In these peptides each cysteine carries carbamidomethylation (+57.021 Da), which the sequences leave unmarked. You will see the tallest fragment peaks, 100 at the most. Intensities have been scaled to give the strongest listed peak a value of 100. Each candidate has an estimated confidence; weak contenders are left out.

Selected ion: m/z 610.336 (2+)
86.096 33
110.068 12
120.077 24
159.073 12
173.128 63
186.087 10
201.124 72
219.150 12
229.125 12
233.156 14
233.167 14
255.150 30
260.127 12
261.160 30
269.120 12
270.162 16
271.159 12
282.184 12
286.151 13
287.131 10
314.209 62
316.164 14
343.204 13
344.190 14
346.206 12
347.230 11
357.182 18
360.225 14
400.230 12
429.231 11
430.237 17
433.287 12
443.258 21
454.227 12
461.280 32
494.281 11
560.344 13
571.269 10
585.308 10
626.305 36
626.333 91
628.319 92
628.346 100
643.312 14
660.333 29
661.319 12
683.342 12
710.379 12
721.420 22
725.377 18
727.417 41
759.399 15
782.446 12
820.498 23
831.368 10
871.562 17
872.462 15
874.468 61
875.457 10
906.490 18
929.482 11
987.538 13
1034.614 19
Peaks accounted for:
mz,ion
343.204,y3
660.333,y6
759.399,y7
314.209,b3
461.280,b4
560.344,b5
643.312,y6-NH3
443.258,b4-H2O
86.096,immonium L/I
Peptide: LLSFVESTAPR
Estimated probability: 85%
Next best: none
Formula: C55H90N14O17
Monoisotopic mass: 1218.6608 Da
Share of listed intensity explained: 16%
Backbone bonds with an ion: 4 of 10
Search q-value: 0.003
Protein: Isoform 2 of Ankyrin repeat domain-containing protein 18A (ANKRD18A, Q8IVF6-2)
Protein's organism: Homo sapiens
Observed mass: 1218.657 Da
Order not fixed by the main ion series: L1-S3, E6-T8, A9-R11

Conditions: The sample derives from Homo sapiens. iPSC (585A1) protein digest analysed without prefractionation on a 2-m monolithic silica C18 capillary column, TripleTOF 5600; searched with ProteinPilot, X!Tandem and Comet against UniProt/Swiss-Prot human, 1% FDR. Sample details: strain: 585A1 induced pluripotent stem cell line; material: cells. Protease: trypsin. Mass spectrometer: TripleTOF 5600.